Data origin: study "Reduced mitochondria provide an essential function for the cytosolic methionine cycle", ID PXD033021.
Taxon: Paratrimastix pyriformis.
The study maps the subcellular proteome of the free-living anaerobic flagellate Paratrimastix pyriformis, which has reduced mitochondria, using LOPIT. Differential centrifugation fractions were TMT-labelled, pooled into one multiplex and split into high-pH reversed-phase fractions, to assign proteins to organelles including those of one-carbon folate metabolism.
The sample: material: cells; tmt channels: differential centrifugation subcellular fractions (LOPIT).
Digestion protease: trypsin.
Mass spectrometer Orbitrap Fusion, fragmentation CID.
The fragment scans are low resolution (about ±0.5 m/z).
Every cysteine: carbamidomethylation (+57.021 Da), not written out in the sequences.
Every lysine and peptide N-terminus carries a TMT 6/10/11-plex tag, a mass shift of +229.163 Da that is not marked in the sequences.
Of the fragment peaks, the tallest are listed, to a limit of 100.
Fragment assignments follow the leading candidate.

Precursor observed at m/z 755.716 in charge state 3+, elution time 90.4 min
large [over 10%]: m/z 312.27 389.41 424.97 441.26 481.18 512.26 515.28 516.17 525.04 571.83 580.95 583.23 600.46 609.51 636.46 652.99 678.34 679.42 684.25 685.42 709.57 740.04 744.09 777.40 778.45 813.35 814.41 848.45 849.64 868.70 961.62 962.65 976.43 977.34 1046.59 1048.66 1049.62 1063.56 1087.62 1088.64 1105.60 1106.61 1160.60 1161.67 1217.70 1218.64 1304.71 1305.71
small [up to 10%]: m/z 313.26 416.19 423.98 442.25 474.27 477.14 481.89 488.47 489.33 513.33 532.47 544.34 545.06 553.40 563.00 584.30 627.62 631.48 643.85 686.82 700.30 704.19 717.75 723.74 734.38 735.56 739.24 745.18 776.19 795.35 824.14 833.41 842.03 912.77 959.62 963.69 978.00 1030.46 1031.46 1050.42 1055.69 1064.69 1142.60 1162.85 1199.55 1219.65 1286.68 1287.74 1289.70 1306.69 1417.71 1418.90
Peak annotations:
- y2, 312.27
- b5++, 389.41
- b2, 416.19
- b6++, 424.97
- y3, 441.26
- y3 M+1, 442.25
- y4, 512.26
- y4 M+1, 513.33
- b3, 515.28
- b8++, 525.04
- y9++, 532.47
- b9-H2O++, 544.34
- b9++, 553.40
- y10-H2O++, 571.83
- y10++, 580.95
- y5, 583.23
- y5 M+1, 584.30
- y11-H2O++, 600.46
- y11++, 609.51
- b11-H2O++ or y18+++, 636.46
- y12++, 652.99
- b4, 678.34
- b4 M+1, 679.42
- y6, 684.25
- y6 M+1, 685.42
- y13++, 709.57
- b5, 777.40
- b5 M+1, 778.45
- y7-H2O, 795.35
- y7, 813.35
- y7 M+1, 814.41
- b14++, 842.03
- b6, 848.45
- b6 M+1, 849.64
- b15-H2O++, 868.70
- b7, 961.62
- b7 M+1, 962.65
- y8, 976.43
- y8 M+1, 977.34
- b8, 1048.66
- b8 M+1, 1049.62
- y9, 1063.56
- y9 M+1, 1064.69
- b9-H2O, 1087.62
- b9-H2O M+1, 1088.64
- b9, 1105.60
- y10, 1160.60
- y10 M+1, 1161.67
- y11, 1217.70
- y11 M+1, 1218.64
- b11, 1289.70
- y12, 1304.71
- y12 M+1, 1305.71
- y13, 1417.71
- y13 M+1, 1418.90
Rank 1: EGVYVALSGPSYETAAEHR (high, 99%)
Modified residues: only the fixed ones | Molecular formula: C97[13C]4H154N25[15N]O33 | Theoretical neutral mass: 2264.1276 Da | Bond coverage: 16 of 18 | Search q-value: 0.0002 | Protein match: Purine nucleoside phosphorylase (PAPYR_1748, A0ABQ8UR69) | Protein positions: 195-213